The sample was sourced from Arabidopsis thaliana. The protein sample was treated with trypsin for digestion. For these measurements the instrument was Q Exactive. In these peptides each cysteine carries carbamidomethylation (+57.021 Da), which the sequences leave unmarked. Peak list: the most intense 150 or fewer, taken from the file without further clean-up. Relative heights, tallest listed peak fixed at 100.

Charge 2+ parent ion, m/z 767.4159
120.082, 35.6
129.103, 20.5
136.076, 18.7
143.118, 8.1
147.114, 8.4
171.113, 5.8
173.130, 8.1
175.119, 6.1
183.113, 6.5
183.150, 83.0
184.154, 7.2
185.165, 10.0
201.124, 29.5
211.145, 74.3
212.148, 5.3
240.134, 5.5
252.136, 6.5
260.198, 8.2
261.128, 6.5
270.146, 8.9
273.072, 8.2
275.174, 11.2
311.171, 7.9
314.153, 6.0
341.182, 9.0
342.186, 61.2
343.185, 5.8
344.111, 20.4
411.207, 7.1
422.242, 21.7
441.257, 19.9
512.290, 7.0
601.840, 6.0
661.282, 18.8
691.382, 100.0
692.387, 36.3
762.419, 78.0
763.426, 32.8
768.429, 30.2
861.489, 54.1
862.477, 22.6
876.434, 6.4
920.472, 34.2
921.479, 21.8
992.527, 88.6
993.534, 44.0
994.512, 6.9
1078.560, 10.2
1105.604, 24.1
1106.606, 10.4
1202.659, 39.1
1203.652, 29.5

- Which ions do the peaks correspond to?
  147.114: y1+ +K; 275.174: y2+ +Q; 422.242: y3+ +F; 691.382: y6+ +PTA; 762.419: y7+ +A; 861.489: y8+ +V; 992.527: y9+ +M; 1105.604: y10+ +I; 1202.659: y11+ +P; 601.840: y11++; 201.124: b2+ +IS; 129.103: y1-H2O+; 183.113: b2-H2O+; 314.153: b3-H2O+; 411.207: b4-H2O+; 173.130: a2+; 143.118: VA-CO internal; 171.113: VA internal; 183.150: PI-CO internal; 211.145: PI internal; 252.136: APT-H2O internal; 270.146: APT internal; 341.182: APTA internal; 342.186: MPI internal; 441.257: PIMV internal; 512.290: PIMVA internal; 120.082: F immonium; 184.154: PI-CO internal iso1; 212.148: PI internal iso1; 692.387: y6+ iso1; 763.426: y7+ iso1; 993.534: y9+ iso1; 1106.606: y10+ iso1; 1203.652: y11+ iso1

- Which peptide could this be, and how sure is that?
  ISMPIMVAPTAFQK
How sure: confident, 99%

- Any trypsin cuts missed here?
  There are none.

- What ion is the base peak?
  The ion observed at m/z 691.382 is y6+. It represents the last 6 residues (PTAFQK), charge 1+.

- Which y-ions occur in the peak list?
  y1, y2, y3, y6, y7, y8, y9, y10 and y11.

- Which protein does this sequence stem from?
  Glycolate oxidase 2 (GLO2, Q9LRS0), residues 69 to 82; number of other genes with the same peptide: 3.